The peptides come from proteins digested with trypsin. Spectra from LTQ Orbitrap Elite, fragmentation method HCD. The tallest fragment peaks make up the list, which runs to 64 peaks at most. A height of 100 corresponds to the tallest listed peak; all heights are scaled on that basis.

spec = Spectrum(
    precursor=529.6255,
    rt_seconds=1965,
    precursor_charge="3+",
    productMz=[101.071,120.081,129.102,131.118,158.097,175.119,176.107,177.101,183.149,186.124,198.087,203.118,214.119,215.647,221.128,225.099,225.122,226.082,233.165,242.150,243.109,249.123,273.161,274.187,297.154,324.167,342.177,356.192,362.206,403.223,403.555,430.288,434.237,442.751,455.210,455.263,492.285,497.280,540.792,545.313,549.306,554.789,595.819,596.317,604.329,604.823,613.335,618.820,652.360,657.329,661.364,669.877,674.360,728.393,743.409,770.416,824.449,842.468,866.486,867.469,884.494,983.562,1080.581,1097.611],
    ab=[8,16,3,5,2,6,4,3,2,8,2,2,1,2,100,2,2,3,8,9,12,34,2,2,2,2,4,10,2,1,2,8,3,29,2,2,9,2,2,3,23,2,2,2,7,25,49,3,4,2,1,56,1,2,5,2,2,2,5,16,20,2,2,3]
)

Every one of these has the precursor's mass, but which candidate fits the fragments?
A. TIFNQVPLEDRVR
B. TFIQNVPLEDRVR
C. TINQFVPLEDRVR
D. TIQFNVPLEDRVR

Pick B, TFIQNVPLEDRVR.

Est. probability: 99%
Annotation:
101.071 → immonium Q
120.081 → immonium F
175.119 → y1
186.124 → internal NV-CO
214.119 → internal NV
215.647 → y3++
221.128 → a2
242.150 → internal IQ
243.109 → internal QN
249.123 → b2
273.161 → y4++
274.187 → y2
342.177 → internal QNV
356.192 → internal IQN
362.206 → b3
430.288 → y3
434.237 → y7-NH3++
442.751 → y7++
455.210 → internal PLED
455.263 → internal IQNV
492.285 → y8++
540.792 → y9-NH3++
545.313 → y4
549.306 → y9++
604.329 → y10-H2O++
604.823 → y10-NH3++
613.335 → y10++
657.329 → y5-NH3
661.364 → y11-NH3++
669.877 → y11++
674.360 → y5
743.409 → y12++
770.416 → y6-NH3
866.486 → y7-H2O
867.469 → y7-NH3
884.494 → y7
983.562 → y8
1080.581 → y9-NH3
1097.611 → y9